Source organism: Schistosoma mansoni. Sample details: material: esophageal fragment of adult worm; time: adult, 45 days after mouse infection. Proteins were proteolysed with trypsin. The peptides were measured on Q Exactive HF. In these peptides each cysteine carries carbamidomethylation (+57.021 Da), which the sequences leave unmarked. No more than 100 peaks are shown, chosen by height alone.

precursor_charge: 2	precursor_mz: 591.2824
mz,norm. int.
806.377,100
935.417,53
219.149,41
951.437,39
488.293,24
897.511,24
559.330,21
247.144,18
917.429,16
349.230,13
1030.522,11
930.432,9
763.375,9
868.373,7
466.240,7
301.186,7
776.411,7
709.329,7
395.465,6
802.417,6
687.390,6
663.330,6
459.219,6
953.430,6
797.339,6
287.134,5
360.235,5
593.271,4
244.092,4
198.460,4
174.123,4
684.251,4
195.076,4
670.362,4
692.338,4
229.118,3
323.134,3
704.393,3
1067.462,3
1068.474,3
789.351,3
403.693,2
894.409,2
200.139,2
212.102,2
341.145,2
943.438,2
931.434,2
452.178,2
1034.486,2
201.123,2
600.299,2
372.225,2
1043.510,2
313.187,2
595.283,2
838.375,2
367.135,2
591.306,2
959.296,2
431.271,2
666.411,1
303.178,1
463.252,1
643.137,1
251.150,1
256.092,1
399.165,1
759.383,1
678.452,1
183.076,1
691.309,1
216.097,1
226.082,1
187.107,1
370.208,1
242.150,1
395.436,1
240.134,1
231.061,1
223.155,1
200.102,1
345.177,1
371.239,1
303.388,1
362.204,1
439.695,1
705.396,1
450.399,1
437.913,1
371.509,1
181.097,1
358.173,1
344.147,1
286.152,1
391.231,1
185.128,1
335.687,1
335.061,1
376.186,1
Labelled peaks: 303.178 y2, 466.240 y3, 595.283 y4, 709.329 y5, 806.377 y6, 403.693 y6++, 935.417 y7, 1034.486 y8, 247.144 b2, 376.186 b3, 286.152 y2-NH3, 691.309 y5-H2O, 789.351 y6-NH3, 358.173 b3-H2O, 219.149 a2, 201.123 internal VE-CO, 212.102 internal PN, 216.097 internal NE-CO, 226.082 internal NE-H2O, 229.118 internal VE, 244.092 internal NE, 323.134 internal EPN-H2O, 341.145 internal EPN
Sequence: FVEPNEYQR
Match probability: 99%
Alternatives: -
Modified residues: none
Molecular formula: C53H76N14O17
Monoisotopic mass: 1180.5513 Da
Precursor mass error: -0.9 ppm
Explained intensity: 44%
Cleavages seen: 7 of 8
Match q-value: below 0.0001